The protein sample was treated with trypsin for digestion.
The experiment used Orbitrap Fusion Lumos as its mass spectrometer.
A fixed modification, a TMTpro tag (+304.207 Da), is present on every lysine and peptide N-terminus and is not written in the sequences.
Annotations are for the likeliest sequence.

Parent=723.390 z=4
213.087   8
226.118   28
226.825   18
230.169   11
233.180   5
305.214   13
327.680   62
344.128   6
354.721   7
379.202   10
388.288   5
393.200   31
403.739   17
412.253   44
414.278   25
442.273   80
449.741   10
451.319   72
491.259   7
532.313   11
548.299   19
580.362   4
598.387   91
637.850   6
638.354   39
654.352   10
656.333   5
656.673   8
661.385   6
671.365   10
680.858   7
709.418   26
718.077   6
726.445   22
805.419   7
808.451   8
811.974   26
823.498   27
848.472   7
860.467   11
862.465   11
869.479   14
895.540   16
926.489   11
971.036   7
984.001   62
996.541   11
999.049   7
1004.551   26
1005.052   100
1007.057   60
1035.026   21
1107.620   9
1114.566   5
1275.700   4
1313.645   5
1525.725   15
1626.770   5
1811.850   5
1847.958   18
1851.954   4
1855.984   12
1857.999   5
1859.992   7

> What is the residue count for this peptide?
Its length is 20 residues.

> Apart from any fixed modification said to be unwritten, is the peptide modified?
The answer is no.

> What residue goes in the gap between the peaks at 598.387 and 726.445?
The interval measures 128.058 and matches glutamine (Q), residue mass 128.059.

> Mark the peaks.
y1 +K (451.319), y2 +F (598.387), y3 +Q (726.445), y4 +P (823.498), y4++ (412.253), b1 +H (442.273), b3 +PD (654.352), b3++ (327.680), b4++ +M (393.200), b5++ +L (449.741), b9++ (671.365), b12++ +PNG (805.419), b14 +LE (1851.954), b14++ (926.489), b15++ +D (984.001), b15+++ (656.333), y3-NH3 (709.418), y4-NH3++ (403.739), b6-H2O++ (491.259), a1 (414.278), internal PD (213.087), internal PQ (226.118), internal PDM (344.128), intact tag (305.214), b15+++ isotope (656.673)

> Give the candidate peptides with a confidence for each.
HPDMLTSVRPNGLEDTPQFK, 99%

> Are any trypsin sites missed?
Zero missed sites.

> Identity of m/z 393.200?
At m/z 393.200 the ion is b4++, which denotes the first 4 residues (HPDM), charge 2+.

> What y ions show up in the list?
y1, y2, y3 and y4.

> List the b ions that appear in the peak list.
b1, b3, b4, b5, b9, b12, b14 and b15.